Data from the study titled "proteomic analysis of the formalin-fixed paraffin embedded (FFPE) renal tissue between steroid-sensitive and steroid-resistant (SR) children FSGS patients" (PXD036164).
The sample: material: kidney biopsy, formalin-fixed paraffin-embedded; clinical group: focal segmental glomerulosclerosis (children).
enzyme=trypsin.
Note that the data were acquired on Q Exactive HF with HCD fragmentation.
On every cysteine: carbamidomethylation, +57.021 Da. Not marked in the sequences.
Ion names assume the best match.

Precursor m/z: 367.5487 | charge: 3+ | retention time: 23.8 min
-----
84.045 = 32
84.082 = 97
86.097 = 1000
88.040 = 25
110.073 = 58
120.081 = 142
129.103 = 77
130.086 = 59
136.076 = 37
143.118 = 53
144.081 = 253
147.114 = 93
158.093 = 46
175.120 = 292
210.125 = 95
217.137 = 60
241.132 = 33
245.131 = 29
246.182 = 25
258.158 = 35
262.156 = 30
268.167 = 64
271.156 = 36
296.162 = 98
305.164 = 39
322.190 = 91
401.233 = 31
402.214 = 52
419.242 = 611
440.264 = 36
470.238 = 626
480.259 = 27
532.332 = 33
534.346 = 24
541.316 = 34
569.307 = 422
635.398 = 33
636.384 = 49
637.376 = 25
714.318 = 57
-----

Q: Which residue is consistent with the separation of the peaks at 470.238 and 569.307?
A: The interval measures 99.069 and matches valine (V), residue mass 99.068.

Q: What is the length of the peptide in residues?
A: A total of 9 residues.

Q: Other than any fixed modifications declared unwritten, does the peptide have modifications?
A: No reportable modification.

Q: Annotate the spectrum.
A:
imm. L/I: 86.10
imm. D: 88.04
imm. F: 120.08
y1-NH3: 158.09
y1: 175.12
y3²⁺: 210.13
internal PF-CO: 217.14
b2-NH3: 241.13
internal PF: 245.13
b2: 258.16
y2-NH3: 305.16
y2: 322.19
y3-H2O: 401.23
y3-NH3: 402.21
y3: 419.24
b4: 470.24
y4: 532.33
a5: 541.32
b5: 569.31

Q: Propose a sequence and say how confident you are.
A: TRPDVLPFR
Certainty: near certain

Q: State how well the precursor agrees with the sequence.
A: The expected m/z is 367.5452, making the error +9.5 ppm.

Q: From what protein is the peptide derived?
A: Cingulin-like protein 1 (CGNL1, Q0VF96), residues 271 to 279.

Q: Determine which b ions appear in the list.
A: b2, b4 and b5.